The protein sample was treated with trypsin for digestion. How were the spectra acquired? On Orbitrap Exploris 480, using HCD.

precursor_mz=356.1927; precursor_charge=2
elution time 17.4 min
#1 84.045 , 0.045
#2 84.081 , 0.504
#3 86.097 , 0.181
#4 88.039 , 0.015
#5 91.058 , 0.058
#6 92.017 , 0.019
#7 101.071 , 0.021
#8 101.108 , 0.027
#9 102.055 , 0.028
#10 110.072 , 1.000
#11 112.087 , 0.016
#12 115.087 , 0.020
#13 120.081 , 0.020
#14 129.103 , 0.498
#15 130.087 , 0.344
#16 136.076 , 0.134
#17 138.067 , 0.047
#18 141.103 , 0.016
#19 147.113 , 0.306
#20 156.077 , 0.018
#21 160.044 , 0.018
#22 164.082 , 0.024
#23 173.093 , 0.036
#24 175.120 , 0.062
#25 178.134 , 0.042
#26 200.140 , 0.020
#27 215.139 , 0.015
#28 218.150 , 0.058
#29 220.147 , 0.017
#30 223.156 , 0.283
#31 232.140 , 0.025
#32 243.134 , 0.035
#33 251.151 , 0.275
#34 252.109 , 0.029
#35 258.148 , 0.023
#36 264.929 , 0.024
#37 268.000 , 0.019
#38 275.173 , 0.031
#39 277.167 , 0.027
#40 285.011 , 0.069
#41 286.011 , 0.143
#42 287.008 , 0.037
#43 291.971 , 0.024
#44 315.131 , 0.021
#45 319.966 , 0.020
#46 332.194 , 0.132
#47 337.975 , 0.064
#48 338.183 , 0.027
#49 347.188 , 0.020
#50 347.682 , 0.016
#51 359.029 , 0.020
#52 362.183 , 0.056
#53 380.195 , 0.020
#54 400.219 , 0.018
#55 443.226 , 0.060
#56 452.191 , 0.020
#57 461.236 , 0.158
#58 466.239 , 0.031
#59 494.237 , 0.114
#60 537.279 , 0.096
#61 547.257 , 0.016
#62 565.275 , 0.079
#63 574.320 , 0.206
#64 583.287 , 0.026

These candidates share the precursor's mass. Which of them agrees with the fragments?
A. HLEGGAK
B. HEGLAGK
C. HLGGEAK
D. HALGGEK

Answer: A
The b and y ion matches total 10 for A, 4 for B, 8 for C and 3 for D.

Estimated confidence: very strong
Fragment matches:
- immonium E-H2O, 84.045
- immonium K-NH3, 84.081
- immonium L/I, 86.097
- immonium K, 101.108
- immonium E, 102.055
- immonium H, 110.072
- y1-H2O, 129.103
- y1-NH3, 130.087
- y1, 147.113
- y2-H2O, 200.140
- LE-CO internal, 215.139
- y2, 218.150
- a2, 223.156
- LE internal, 243.134
- b2, 251.151
- y3-NH3, 258.148
- y3, 275.173
- EGGA internal, 315.131
- y4, 332.194
- p-H2O 2+, 347.188
- p-NH3 2+, 347.682
- b3-H2O, 362.183
- b3, 380.195
- y5-H2O, 443.226
- y5, 461.236
- a5, 466.239
- b5, 494.237
- a6, 537.279
- b6, 565.275
- y6, 574.320